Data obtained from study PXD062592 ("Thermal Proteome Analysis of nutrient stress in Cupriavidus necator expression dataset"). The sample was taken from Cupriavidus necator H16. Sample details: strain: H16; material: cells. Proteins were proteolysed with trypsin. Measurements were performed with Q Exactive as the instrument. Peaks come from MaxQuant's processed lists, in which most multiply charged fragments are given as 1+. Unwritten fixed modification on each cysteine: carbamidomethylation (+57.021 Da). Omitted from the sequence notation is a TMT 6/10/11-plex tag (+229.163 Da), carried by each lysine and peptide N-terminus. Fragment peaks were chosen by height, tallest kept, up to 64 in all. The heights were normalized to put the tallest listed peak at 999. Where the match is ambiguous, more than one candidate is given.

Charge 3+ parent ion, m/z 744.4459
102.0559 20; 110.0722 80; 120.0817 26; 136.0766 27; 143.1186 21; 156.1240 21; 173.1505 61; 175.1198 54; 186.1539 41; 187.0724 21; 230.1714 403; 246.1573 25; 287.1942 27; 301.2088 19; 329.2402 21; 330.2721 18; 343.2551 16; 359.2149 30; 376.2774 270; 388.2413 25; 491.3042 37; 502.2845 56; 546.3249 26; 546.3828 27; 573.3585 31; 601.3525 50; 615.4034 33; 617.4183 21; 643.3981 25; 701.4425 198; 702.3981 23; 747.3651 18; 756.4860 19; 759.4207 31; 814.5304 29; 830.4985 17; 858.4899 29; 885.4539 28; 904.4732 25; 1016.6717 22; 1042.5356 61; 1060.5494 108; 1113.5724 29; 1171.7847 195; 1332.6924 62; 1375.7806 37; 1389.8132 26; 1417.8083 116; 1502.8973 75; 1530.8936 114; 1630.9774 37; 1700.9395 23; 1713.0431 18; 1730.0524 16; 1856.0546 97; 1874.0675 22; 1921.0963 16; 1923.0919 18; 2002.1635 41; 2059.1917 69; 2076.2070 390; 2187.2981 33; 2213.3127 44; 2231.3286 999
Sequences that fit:
  GTNVTGVSDKLPLDK	0.99
Mods: only the fixed ones; Monoisotopic mass: 2230.3141 Da; Mass error: +0.8 ppm; Explained intensity: 67%; Bond coverage: 12 of 14; Protein match: ABC transporter substrate-binding protein (H16_A1399, Q0KBT6); Position in protein: 136-150; Cleavage: one end was not made by the enzyme; Order not fixed by the main ion series: S8-D9, P12-L13
Peak labels: y1 (376.2774), y2 (491.3042), y2²⁺ (246.1573), y4 (701.4425), y5 (814.5304), y6 (1171.7847), y11 (1630.9774), y12 (1730.0524), b1 (287.1942), b2 (388.2413), b3 (502.2845), b4 (601.3525), b5 (702.3981), b6 (759.4207), b7 (858.4899), b9 (1060.5494), b10 (1417.8083), b11 (1530.8936), b14 (1856.0546), b9-H2O (1042.5356), a4 (573.3585), a7 (830.4985), a10 (1389.8132), a11 (1502.8973), p (2231.3286), whole tag (230.1714)